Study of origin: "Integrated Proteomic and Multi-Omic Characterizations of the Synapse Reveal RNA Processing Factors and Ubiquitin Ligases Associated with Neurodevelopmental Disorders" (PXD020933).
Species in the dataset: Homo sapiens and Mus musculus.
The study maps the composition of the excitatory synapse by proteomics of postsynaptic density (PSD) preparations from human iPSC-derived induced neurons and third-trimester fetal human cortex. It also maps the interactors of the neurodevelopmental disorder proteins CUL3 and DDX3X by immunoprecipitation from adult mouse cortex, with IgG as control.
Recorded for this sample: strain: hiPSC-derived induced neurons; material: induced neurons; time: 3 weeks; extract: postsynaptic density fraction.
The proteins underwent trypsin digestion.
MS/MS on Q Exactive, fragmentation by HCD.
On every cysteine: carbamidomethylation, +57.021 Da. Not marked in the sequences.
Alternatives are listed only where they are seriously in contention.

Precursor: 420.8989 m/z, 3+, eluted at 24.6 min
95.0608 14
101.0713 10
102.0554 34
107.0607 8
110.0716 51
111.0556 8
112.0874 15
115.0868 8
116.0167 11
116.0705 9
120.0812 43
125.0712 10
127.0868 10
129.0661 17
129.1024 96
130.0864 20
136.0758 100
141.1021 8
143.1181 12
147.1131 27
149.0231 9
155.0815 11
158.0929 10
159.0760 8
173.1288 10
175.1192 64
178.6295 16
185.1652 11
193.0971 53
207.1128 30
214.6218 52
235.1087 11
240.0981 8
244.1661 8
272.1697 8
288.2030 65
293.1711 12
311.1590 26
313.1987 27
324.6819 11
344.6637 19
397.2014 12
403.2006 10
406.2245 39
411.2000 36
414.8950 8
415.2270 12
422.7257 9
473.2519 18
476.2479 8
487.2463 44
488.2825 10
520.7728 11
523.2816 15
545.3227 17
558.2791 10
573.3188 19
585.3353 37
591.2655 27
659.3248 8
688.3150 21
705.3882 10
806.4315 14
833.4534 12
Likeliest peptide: RRDFTPAELR
Confidence in the match: near certain, 99%
Other candidates: none
Molecular formula: C54H89N19O16; Calculated monoisotopic mass: 1259.6735 Da; Mass error: +1.1 ppm; Cleavages seen: 6 of 9
Ions assigned: 102.0554: imm(E); 112.0874: imm(R-NH3); 120.0812: imm(F); 158.0929: y1-NH3; 175.1192: y1; 214.6218: b3 2+; 288.2030: y2; 293.1711: y5 2+; 414.8950: precursor-H2O 3+; 415.2270: precursor-NH3 3+; 422.7257: b7 2+; 487.2463: b8 2+; 488.2825: y4; 558.2791: b4-NH3; 585.3353: y5; 659.3248: b5-NH3; 833.4534: y7